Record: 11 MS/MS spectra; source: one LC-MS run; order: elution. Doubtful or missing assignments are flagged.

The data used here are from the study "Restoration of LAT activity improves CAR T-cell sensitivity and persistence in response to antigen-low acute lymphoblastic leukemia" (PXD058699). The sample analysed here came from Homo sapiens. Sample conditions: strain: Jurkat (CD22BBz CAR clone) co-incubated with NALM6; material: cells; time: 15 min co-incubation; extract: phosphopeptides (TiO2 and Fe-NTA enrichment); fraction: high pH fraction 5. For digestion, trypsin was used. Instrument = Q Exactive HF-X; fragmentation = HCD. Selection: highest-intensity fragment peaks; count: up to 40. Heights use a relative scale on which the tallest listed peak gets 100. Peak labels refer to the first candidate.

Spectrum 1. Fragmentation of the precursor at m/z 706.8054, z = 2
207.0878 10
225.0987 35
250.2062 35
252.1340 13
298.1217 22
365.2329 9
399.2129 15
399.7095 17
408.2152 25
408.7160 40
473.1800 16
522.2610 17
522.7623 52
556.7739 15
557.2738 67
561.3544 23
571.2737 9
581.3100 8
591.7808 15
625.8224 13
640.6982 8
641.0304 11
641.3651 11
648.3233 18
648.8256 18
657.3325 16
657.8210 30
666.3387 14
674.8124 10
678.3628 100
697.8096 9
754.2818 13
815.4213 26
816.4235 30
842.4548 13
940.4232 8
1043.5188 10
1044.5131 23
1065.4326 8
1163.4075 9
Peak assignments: 207.0878 = b2-H2O, 225.0987 = b2, 250.2062 = y2, 365.2329 = y3, 473.1800 = b4, 561.3544 = y5, 657.8210 = prec-H3PO4++, 754.2818 = b7-H3PO4, 842.4548 = y8-H3PO4, 940.4232 = y8, 1065.4326 = b10-H3PO4, 1163.4075 = b10
Candidate: HSTM[Oxidation]PDS[Phospho]PVDVK[Label:2H(4)]
Match confidence: 0.80
Observed mass: 1411.596 Da

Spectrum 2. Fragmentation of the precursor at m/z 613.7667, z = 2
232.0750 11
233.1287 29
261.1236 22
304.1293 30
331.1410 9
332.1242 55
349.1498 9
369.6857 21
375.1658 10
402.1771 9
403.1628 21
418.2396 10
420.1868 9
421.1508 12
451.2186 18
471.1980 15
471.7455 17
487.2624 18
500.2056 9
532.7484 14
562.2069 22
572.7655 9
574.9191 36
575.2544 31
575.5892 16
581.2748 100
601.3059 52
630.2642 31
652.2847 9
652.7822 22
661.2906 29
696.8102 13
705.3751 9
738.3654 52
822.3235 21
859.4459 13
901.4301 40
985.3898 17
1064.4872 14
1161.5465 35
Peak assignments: 471.7455 = y10-H3PO4++, 705.3751 = y7, 822.3235 = b9-H3PO4, 859.4459 = y9
Candidate: ADT[Phospho]PGPEDGGVK[Label:2H(4)]
Match confidence: 0.85
Theoretical neutral mass: 1225.5166 Da | Observed mass: 1225.519 Da

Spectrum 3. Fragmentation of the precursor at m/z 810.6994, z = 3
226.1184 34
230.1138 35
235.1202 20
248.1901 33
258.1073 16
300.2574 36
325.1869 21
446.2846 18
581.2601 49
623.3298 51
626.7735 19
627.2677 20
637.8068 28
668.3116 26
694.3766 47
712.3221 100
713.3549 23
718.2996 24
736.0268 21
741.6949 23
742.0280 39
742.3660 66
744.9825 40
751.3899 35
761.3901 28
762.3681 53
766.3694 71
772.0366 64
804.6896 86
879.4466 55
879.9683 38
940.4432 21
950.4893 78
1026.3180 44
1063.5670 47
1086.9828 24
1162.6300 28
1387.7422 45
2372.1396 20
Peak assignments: 226.1184 = int(PQ), 230.1138 = a2, 235.1202 = int(PH), 248.1901 = y2, 258.1073 = b2, 325.1869 = int(PQV), 623.3298 = y7, 694.3766 = y14++, 751.3899 = y8, 804.6896 = prec-H2O+++, 879.4466 = y9, 879.9683 = y17++, 950.4893 = y10, 1026.3180 = b8-NH3, 1063.5670 = y11, 1086.9828 = y20++, 1162.6300 = y12, 1387.7422 = y14
Candidate: QESC[Carbamidomethyl]S[Phospho]PHHPQVLAQQGSGSSPK[Label:2H(4)]
Match confidence: 0.70
Also possible: QES[Phospho]C[Carbamidomethyl]SPHHPQVLAQQGSGSSPK[Label:2H(4)] (0.20)
The peaks do not settle the modification site.
Observed mass: 2429.076 Da

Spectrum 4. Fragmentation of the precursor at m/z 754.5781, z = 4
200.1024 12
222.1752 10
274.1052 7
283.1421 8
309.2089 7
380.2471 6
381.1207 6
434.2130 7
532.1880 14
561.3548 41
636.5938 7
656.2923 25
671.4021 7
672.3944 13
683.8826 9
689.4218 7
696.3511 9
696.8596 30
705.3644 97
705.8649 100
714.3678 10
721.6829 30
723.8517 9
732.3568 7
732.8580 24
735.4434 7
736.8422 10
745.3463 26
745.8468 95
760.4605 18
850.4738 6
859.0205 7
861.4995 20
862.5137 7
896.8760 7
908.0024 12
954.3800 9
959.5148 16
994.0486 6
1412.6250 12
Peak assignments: 200.1024 = b2, 222.1752 = y2, 283.1421 = b3-H3PO4, 381.1207 = b3, 561.3548 = y5, 636.5938 = b16+++, 671.4021 = y6-H2O, 672.3944 = y6-NH3, 689.4218 = y6, 760.4605 = y7, 861.4995 = y8, 896.8760 = b15++, 954.3800 = b16++
Candidate: AQT[Phospho]PENK[Label:2H(4)]PGHM[Oxidation]EQDEDSC[Carbamidomethyl]TAQPELAK[Label:2H(4)]
Match confidence: 0.90
Theoretical neutral mass: 3014.2875 Da | Observed mass: 3014.283 Da

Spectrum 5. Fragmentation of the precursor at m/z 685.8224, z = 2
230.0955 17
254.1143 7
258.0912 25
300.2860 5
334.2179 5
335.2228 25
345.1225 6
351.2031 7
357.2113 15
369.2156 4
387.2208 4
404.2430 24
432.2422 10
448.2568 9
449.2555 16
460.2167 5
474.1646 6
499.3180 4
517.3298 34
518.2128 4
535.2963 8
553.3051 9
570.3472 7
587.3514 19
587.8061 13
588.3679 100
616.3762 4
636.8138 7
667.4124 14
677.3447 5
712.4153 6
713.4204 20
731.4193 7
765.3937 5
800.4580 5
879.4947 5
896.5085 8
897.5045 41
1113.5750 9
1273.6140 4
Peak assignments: 357.2113 = y6-H2O++, 369.2156 = y3, 713.4204 = y6-H2O, 731.4193 = y6
Candidate: DTT[Phospho]LETEK[Label:2H(4)]AM[Oxidation]K[Label:2H(4)]
Match confidence: 0.10
Also possible: DTTLET[Phospho]EK[Label:2H(4)]AM[Oxidation]K[Label:2H(4)] (0.10); DT[Phospho]TLETEK[Label:2H(4)]AM[Oxidation]K[Label:2H(4)] (0.10)
The peaks do not settle the modification site.
Observed mass: 1369.630 Da

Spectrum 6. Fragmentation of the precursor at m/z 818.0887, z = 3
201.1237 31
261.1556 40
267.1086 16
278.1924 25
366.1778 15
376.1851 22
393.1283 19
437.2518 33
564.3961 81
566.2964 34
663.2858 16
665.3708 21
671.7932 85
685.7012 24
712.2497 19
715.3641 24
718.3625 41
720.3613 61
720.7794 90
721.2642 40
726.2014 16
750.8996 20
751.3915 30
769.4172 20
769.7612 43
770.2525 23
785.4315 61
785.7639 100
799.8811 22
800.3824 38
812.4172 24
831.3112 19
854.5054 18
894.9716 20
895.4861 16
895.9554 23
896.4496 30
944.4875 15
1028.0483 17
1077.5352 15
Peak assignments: 201.1237 = b2, 366.1778 = int(VHE), 437.2518 = b4, 564.3961 = y5, 566.2964 = b5, 718.3625 = y19+++, 750.8996 = y14-H3PO4++, 785.4315 = prec-H3PO4+++, 785.7639 = prec-H3PO4+++ isotope, 799.8811 = y14++, 800.3824 = y14++ isotope, 812.4172 = prec-NH3+++, 854.5054 = b8, 895.9554 = b17-H3PO4++, 896.4496 = b17-H3PO4++ isotope, 1028.0483 = y19-H3PO4++
Candidate: SLVHEVGK[Label:2H(4)]PPQDVTDDS[Phospho]PPSK[Label:2H(4)]K[Label:2H(4)]
Match confidence: 0.80
Also possible: SLVHEVGK[Label:2H(4)]PPQDVT[Phospho]DDSPPSK[Label:2H(4)]K[Label:2H(4)] (0.10)
The peaks do not settle the modification site.
Observed mass: 2451.244 Da

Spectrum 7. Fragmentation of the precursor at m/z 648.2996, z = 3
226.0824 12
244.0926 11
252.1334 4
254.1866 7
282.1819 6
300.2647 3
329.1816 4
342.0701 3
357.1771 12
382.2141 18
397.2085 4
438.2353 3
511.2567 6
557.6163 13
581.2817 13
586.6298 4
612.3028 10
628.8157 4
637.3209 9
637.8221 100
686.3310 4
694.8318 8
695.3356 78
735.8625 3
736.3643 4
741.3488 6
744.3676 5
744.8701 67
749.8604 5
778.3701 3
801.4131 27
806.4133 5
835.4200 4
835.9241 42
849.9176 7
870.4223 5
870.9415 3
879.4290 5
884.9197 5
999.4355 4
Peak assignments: 244.0926 = b3-H3PO4, 342.0701 = b3, 357.1771 = b4-H3PO4, 382.2141 = y4, 511.2567 = y5, 581.2817 = y10++, 612.3028 = y6, 628.8157 = y11-H2O++, 637.8221 = y11++, 686.3310 = y12-H2O++, 695.3356 = y12++, 735.8625 = y13-H2O++, 736.3643 = y13-NH3++, 741.3488 = y7, 744.8701 = y13++, 801.4131 = y14++, 835.9241 = y15-H3PO4++, 884.9197 = y15++, 999.4355 = y9
Candidate: SSS[Phospho]LVDIR[Label:13C(6)]EEETEGGSR[Label:13C(6)]
Match confidence: 0.98
Theoretical neutral mass: 1941.8720 Da | Observed mass: 1941.877 Da

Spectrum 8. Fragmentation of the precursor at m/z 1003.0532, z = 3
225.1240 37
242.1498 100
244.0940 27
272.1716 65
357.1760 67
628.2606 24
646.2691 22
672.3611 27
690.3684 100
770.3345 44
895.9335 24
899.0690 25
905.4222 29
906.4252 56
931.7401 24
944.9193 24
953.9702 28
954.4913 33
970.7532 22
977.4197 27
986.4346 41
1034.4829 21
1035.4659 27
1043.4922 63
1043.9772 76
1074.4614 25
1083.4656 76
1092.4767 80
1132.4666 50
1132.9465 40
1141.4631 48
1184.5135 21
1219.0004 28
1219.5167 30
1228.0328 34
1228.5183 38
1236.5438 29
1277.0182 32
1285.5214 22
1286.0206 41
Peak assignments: 225.1240 = b2-NH3, 242.1498 = b2, 244.0940 = int(QD), 272.1716 = y2, 357.1760 = b3, 628.2606 = b6-H3PO4, 672.3611 = y6-H3PO4, 770.3345 = y6, 944.9193 = y17++, 986.4346 = y18-H3PO4++, 1092.4767 = y20-H3PO4++, 1132.9465 = y20-NH3++, 1141.4631 = y20++
Candidate: LQDS[Phospho]SDPDT[Phospho]GSEEEGSSRLSPPHS[Phospho]PR
Match confidence: 0.30
Also possible: LQDSS[Phospho]DPDT[Phospho]GSEEEGSSRLSPPHS[Phospho]PR (0.30); LQDS[Phospho]SDPDTGSEEEGSSRLS[Phospho]PPHS[Phospho]PR (0.05); LQDSS[Phospho]DPDTGSEEEGSSRLS[Phospho]PPHS[Phospho]PR (0.05)
The peaks do not settle the modification site.
Observed mass: 3006.138 Da

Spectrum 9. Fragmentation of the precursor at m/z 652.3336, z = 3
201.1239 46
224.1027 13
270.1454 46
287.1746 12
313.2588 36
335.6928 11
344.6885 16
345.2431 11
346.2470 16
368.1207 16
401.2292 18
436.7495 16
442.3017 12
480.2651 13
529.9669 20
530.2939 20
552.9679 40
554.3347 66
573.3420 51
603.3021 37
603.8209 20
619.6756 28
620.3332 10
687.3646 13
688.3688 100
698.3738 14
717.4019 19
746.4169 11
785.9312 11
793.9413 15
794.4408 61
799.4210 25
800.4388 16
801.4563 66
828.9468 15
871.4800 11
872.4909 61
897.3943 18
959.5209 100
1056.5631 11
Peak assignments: no ion series assigned
Candidate: unassigned
Observed mass: 1953.979 Da

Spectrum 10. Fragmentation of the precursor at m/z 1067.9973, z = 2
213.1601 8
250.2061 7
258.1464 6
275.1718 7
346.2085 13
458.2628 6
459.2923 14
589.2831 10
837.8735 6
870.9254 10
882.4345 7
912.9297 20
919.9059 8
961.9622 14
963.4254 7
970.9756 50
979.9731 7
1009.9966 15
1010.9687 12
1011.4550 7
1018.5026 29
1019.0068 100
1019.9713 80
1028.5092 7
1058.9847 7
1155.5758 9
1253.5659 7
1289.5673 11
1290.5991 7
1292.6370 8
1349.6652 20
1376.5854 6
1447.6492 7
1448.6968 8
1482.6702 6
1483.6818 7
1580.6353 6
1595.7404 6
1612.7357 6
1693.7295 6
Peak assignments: 213.1601 = b2, 250.2061 = y2, 589.2831 = b6, 837.8735 = b16-H3PO4++, 882.4345 = b9, 912.9297 = y17-H3PO4++, 1011.4550 = y18++, 1019.0068 = prec-H3PO4++, 1058.9847 = prec-H2O++, 1155.5758 = y10-H3PO4, 1253.5659 = y10, 1289.5673 = b12, 1292.6370 = y11-H3PO4, 1349.6652 = y12-H3PO4, 1376.5854 = b13, 1447.6492 = y12
Candidate: IVSSSDVGHDEYSTQS[Phospho]LVK[Label:2H(4)]
Match confidence: 0.60
Also possible: IVSSSDVGHDEYST[Phospho]QSLVK[Label:2H(4)] (0.25); IVSSSDVGHDEYS[Phospho]TQSLVK[Label:2H(4)] (0.10)
The peaks do not settle the modification site.
Observed mass: 2133.980 Da

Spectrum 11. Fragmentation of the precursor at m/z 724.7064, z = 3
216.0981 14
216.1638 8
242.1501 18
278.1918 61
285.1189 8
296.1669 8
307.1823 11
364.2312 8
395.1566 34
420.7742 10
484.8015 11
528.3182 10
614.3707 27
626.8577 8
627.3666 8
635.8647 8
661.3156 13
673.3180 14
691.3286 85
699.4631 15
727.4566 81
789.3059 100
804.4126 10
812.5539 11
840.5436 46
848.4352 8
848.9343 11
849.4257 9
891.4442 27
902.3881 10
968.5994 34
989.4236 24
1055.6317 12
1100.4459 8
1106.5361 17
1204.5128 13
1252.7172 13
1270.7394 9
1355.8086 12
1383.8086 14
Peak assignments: 216.0981 = int(QS), 242.1501 = int(LQ), 278.1918 = y2, 307.1823 = b3, 364.2312 = b7++, 395.1566 = y6++, 420.7742 = b8++, 484.8015 = b9++, 528.3182 = b10++, 614.3707 = b6, 626.8577 = b12-H2O++, 635.8647 = b12++, 691.3286 = y6-H3PO4, 699.4631 = a7, 727.4566 = b7, 789.3059 = y6, 804.4126 = y7-H3PO4, 840.5436 = b8, 891.4442 = y8-H3PO4, 902.3881 = y7, 968.5994 = b9, 989.4236 = y8, 1055.6317 = b10, 1100.4459 = y9-NH3, 1106.5361 = y10-H3PO4, 1204.5128 = y10, 1252.7172 = b12-H2O, 1355.8086 = a13, 1383.8086 = b13
Candidate: GSR[Label:13C(6)]PPLILQSQSLPC[Carbamidomethyl]SS[Phospho]PR[Label:13C(6)]
Match confidence: 0.90
Also possible: GSR[Label:13C(6)]PPLILQSQSLPC[Carbamidomethyl]S[Phospho]SPR[Label:13C(6)] (0.05)
The peaks do not settle the modification site.
Theoretical neutral mass: 2171.0961 Da | Observed mass: 2171.097 Da